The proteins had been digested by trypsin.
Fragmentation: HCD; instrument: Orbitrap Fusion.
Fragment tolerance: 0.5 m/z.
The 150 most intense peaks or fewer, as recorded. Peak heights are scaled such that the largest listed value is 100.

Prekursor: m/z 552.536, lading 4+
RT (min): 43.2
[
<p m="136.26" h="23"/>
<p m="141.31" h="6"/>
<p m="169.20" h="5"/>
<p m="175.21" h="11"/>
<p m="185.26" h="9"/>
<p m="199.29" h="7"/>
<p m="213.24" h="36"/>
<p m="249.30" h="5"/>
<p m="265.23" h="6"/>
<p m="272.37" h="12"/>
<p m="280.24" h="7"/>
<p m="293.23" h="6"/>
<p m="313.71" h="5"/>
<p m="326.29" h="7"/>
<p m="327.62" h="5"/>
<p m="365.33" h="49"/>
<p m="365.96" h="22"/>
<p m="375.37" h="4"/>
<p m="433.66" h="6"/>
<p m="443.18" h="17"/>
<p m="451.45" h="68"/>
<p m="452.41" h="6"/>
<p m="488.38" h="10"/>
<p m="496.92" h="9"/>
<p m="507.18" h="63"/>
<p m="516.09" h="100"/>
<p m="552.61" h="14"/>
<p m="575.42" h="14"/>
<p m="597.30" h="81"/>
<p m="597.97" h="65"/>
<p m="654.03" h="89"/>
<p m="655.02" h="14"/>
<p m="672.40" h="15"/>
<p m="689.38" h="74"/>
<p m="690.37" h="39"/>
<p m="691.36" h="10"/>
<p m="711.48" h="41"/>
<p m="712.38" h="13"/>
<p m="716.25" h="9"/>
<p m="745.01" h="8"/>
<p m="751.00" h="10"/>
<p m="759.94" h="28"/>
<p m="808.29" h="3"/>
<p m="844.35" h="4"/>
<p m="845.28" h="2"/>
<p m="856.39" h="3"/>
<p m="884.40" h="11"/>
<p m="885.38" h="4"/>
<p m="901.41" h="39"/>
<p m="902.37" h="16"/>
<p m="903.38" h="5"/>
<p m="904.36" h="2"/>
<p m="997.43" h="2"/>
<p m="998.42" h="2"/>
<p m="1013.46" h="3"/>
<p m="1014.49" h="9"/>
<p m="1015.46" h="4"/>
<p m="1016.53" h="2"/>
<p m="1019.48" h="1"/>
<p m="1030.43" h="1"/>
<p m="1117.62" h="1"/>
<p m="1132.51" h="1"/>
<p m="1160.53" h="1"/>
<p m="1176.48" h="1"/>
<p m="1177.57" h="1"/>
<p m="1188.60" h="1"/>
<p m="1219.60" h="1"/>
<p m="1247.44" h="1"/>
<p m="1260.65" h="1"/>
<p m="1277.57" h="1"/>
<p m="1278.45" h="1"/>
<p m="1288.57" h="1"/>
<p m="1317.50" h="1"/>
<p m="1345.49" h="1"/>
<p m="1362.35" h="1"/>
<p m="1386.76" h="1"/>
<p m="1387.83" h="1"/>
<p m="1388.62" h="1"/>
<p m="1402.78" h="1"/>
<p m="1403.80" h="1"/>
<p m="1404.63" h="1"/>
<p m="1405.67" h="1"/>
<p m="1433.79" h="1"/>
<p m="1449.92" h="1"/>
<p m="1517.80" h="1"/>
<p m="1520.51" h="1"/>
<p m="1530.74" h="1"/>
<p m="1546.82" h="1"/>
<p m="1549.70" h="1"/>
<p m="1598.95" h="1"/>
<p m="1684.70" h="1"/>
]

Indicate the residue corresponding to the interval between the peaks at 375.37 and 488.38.
The residue matching the gap of 113.01 is leucine or isoleucine (L/I), residue mass 113.08.

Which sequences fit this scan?
  FRALSNPDLYEGDGELRVR, firm, 99%

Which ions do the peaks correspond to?
* 136.26 = imm(Y)
* 175.21 = y1
* 272.37 = y4++
* 365.33 = y6++
* 375.37 = b3
* 451.45 = b8++ or y8++
* 488.38 = b4
* 507.18 = y13+++
* 516.09 = y9++
* 575.42 = b5
* 597.30 = y10++
* 654.03 = y11++ or b11++
* 672.40 = y5
* 689.38 = b6
* 690.37 = b6 iso1
* 711.48 = y12++
* 751.00 = y13-H2O++
* 844.35 = y7
* 845.28 = y7 iso1
* 884.40 = b8-NH3 or y8-NH3
* 901.41 = y8 or b8
* 997.43 = b9-NH3
* 998.42 = b9-NH3 iso1
* 1013.46 = y9-NH3
* 1014.49 = b9
* 1015.46 = b9 iso1

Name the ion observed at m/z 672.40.
The m/z 672.40 peak is y5, meaning the last 5 residues (ELRVR), charge 1+.